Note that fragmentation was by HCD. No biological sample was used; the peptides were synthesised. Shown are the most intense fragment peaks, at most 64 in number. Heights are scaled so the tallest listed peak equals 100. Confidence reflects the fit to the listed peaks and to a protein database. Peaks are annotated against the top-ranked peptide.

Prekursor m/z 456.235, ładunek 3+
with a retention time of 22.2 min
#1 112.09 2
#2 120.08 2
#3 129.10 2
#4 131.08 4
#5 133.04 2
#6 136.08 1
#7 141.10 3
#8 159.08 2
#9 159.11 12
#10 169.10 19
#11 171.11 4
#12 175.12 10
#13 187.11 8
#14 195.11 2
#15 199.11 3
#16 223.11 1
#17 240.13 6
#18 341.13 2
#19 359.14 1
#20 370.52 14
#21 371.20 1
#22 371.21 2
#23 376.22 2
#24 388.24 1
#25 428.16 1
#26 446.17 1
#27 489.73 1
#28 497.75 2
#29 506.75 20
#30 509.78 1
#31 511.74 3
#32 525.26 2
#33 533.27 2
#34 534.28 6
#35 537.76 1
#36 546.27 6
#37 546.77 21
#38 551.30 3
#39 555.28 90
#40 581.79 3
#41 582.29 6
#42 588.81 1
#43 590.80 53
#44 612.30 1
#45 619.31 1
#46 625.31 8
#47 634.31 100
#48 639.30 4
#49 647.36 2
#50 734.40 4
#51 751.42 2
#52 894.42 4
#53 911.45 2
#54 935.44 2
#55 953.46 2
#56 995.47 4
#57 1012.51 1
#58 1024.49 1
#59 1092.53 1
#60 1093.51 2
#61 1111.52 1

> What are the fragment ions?
634.31 = y11++ | 555.28 = y9++ | 590.80 = y10++ | 546.77 = y9-NH3++ | 506.75 = y8++ | 169.10 = b2-H2O | 370.52 = y9+++ | 159.11 = a2 | 175.12 = y1 | 187.11 = b2 | 625.31 = y11-H2O++ | 240.13 = b3-H2O | 546.27 = y9-H2O++ | 534.28 = y4-NH3 | 582.29 = y10-NH3++ | 894.42 = y7-NH3 | 734.40 = y6-NH3 | 995.47 = y8-NH3 | 171.11 = internal PT-CO | 131.08 = internal SA-CO | 199.11 = internal PT | 551.30 = y4 | 581.79 = y10-H2O++ | 497.75 = y8-H2O++ | 112.09 = R-NH3 immonium | 133.04 = C(cam) immonium | 341.13 = internal PTC(+57.02)-H2O | 751.42 = y6 | 647.36 = y5-NH3 | 159.08 = internal SA | 376.22 = y6++ | 911.45 = y7 | 371.21 = y3-NH3 | 1092.53 = y9-NH3 | 446.17 = internal PTC(+57.02)S | 1012.51 = y8 | 359.14 = internal PTC(+57.02) | 388.24 = y3 | 136.08 = Y immonium

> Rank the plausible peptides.
VSAPTC(+57.02)SIYGRR - 99%